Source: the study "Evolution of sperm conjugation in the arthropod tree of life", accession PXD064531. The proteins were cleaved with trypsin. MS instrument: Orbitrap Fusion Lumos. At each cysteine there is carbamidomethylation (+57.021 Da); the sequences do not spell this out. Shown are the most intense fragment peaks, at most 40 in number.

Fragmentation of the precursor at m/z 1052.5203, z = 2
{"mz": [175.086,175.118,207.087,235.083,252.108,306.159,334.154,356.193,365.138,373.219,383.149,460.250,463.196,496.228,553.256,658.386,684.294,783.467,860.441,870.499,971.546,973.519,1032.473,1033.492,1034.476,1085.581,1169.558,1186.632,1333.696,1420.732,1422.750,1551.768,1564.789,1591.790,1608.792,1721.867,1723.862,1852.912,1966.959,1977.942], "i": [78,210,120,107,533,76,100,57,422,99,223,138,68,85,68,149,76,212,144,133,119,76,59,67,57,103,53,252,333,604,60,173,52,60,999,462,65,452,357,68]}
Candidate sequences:
* HNMLGMSFTNTSPLLSPTR [99%]
Calculated monoisotopic mass: 2103.0241 Da | Explained intensity: 83% | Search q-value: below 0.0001 | Residues whose order the peaks leave open: P13-L15, P17-T18
Fragment assignments: y1 = 175.12; b2-NH3 = 235.08; b2 = 252.11; y3-NH3 = 356.19; b3-H2O = 365.14; y3 = 373.22; b3 = 383.15; y4 = 460.25; b4 = 496.23; b5 = 553.26; b6 = 684.29; y7 = 783.47; y8 = 870.50; y9 = 971.55; y10 = 1085.58; y11 = 1186.63; y12 = 1333.70; y13 = 1420.73; y14 = 1551.77; y15-NH3 = 1591.79; y15 = 1608.79; y16 = 1721.87; y17 = 1852.91; y18 = 1966.96